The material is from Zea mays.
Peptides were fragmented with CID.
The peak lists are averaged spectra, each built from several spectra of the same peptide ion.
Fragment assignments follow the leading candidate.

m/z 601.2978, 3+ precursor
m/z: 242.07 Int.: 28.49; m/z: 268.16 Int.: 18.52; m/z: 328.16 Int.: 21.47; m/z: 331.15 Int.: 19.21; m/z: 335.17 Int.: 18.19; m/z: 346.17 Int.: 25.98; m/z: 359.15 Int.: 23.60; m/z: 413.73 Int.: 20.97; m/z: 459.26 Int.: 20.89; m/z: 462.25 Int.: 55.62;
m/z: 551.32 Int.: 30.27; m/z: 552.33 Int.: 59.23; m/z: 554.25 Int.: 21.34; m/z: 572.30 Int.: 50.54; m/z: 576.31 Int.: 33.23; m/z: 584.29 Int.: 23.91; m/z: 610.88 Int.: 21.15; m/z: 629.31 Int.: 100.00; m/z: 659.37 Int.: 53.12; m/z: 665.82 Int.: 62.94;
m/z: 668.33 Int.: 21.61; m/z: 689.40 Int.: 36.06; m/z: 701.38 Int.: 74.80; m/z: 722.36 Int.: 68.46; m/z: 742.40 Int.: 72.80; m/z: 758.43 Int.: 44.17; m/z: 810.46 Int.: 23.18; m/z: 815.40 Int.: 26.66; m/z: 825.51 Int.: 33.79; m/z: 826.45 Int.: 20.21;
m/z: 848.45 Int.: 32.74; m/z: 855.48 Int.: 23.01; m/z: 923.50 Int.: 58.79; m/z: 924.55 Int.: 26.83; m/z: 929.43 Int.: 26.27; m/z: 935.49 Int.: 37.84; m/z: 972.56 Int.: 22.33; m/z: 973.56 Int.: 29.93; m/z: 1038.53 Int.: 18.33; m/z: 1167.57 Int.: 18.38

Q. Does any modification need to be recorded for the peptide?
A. No, nothing to report.

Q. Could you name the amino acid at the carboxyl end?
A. K, lysine.

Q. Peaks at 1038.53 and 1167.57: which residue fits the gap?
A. A gap of 129.04 fits glutamate (E), residue mass 129.04.

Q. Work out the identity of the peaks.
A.
- 335.17: y3
- 576.31: y5
- 689.40: y6
- 826.45: y7
- 413.73: y7++
- 923.50: y8
- 462.25: y8++
- 1038.53: y9
- 1167.57: y10
- 584.29: y10++
- 665.82: y11++
- 722.36: y12++
- 359.15: b4
- 242.07: b3-H2O
- 331.15: a4

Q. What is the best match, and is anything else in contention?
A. DSGVLYEDPHIQIGMK 99%

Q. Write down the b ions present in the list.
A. b4.

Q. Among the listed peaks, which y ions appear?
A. y3, y5, y6, y7, y8, y9, y10, y11 and y12.

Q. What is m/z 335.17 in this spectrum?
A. m/z 335.17 is assigned as y3, that is, the last 3 residues (GMK), charge 1+.